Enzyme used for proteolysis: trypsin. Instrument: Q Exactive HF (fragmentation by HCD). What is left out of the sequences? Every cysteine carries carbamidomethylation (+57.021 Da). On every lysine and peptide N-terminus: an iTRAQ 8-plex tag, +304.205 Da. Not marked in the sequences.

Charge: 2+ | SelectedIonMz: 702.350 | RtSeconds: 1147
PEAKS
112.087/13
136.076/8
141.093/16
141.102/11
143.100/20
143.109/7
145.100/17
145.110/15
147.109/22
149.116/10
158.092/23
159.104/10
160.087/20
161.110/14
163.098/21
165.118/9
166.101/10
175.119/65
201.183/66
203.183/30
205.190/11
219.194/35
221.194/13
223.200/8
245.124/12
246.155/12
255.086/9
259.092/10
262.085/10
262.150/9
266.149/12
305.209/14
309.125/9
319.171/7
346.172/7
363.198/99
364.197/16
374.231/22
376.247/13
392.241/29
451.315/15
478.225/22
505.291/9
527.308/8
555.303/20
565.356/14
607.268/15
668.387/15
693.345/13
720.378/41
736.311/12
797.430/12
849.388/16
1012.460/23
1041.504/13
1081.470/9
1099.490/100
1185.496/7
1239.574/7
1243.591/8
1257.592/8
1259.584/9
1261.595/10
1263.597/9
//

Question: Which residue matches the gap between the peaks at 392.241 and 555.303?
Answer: With a residue mass of 163.063, tyrosine (Y) matches the gap of 163.062.

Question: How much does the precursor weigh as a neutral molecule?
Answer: The m/z less the proton mass (1.00728), all multiplied by 2, is 1402.685 Da.

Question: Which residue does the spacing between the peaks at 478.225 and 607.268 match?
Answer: Measured gap 129.043 versus residue mass 129.043: a match to glutamate (E).

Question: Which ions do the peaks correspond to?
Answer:
R-NH3 immonium 112.087
Y immonium 136.076
y(1)-NH3 158.092
y(1) 175.119
y(2)-NH3 245.124
y(2) 262.150
y(3)-NH3 346.172
y(3) 363.198
b(1) 392.241
y(4) 478.225
a(2) 527.308
b(2) 555.303
y(5) 607.268
b(3) 668.387
parent-H2O 2+ 693.345
y(6) 736.311
b(4) 797.430
y(7) 849.388
y(8) 1012.460
b(6) 1041.504

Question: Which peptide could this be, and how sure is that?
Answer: SYLEEDTSR
Conf.: confident
Other possibilities: n/a

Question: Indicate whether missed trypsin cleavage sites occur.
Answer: No site was missed.

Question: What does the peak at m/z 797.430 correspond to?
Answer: The identity of the m/z 797.430 peak is b(4): the first 4 residues (SYLE), charge 1+.

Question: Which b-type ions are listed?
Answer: b1, b2, b3, b4 and b6.